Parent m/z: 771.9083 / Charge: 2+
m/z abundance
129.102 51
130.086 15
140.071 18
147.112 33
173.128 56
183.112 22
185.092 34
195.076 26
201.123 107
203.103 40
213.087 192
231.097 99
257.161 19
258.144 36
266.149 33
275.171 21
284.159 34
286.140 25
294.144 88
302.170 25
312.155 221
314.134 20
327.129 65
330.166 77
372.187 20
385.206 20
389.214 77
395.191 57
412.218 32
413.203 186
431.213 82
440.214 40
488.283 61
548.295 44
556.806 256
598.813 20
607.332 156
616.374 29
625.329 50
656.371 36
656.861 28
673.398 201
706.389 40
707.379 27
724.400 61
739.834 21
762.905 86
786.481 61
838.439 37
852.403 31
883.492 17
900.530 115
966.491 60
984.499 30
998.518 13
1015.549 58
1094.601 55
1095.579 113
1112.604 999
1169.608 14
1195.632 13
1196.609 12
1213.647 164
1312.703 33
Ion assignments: 147.112 y1, 275.171 y2, 389.214 y3, 488.283 y4, 616.374 y5, 673.398 y6, 786.481 y7, 900.530 y8, 1015.549 y9, 1112.604 y10, 556.806 y10++, 1213.647 y11, 607.332 y11++, 656.861 y12++, 707.379 y13++, 231.097 b2, 330.166 b3, 431.213 b4, 129.102 y1-H2O, 130.086 y1-NH3, 257.161 y2-H2O, 258.144 y2-NH3, 372.187 y3-NH3, 656.371 y6-NH3, 883.492 y8-NH3, 998.518 y9-NH3, 1094.601 y10-H2O, 1095.579 y10-NH3, 548.295 y10-NH3++, 1195.632 y11-H2O, 598.813 y11-NH3++, 213.087 b2-H2O, 312.155 b3-H2O, 413.203 b4-H2O, 852.403 b8-H2O, 203.103 a2, 302.170 a3, 762.905 prec-H2O++, 173.128 TV-CO internal, 183.112 TV-H2O internal, 201.123 TV internal, 314.134 TPD internal, 327.129 PDN internal, 440.214 PDNI internal, 625.329 PDNIGK internal
Proposed sequence: ETVTPDNIGKVNQK [almost certain]
PTMs: none
Intensity explained: 86%
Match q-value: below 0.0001
Measured neutral mass: 1541.802 Da

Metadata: Organism of origin: Sordaria macrospora. The sample: strain: R19027 (wild type); genotype: wild type; genome: PRJNA391581; material: mycelium; time: 7 days; medium: BMM liquid medium; method: trypsin digestion, pH 8. Proteins were proteolysed with trypsin.